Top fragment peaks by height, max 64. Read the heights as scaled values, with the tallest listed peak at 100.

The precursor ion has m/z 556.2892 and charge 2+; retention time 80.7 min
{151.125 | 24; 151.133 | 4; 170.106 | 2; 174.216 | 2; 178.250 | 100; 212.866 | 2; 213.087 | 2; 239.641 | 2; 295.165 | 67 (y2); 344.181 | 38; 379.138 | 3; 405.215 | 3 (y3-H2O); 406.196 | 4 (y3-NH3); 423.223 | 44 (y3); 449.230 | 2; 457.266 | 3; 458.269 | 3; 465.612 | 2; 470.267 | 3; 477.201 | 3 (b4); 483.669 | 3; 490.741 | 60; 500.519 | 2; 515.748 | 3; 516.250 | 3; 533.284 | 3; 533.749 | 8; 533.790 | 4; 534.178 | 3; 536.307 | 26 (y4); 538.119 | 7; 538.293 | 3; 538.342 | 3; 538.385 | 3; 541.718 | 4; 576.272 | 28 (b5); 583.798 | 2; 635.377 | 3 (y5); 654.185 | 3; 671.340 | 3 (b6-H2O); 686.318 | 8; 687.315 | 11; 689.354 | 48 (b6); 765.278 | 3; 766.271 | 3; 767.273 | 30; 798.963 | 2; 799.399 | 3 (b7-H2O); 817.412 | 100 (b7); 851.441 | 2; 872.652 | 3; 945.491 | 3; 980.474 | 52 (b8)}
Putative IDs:
1) M[Oxidation]LSEVLQYI (99%)
Precursor error: +0.7 ppm
Matched intensity: 51%
Protein match: Transcriptional adapter 2-alpha (TADA2A, O75478)
Stretches of unproven order: M1-E4

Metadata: This sample is of Homo sapiens origin. HLA class I immunopeptidome of the JY cell line was measured with synthetic tumor-associated peptides (TUMAPs) spiked in at different amounts. The design is a dilution series of the added peptides with triplicate runs per level. Sample conditions: strain: JY cell line. No digest: the peptides were measured without adding a protease. Precursor fragmentation: CID.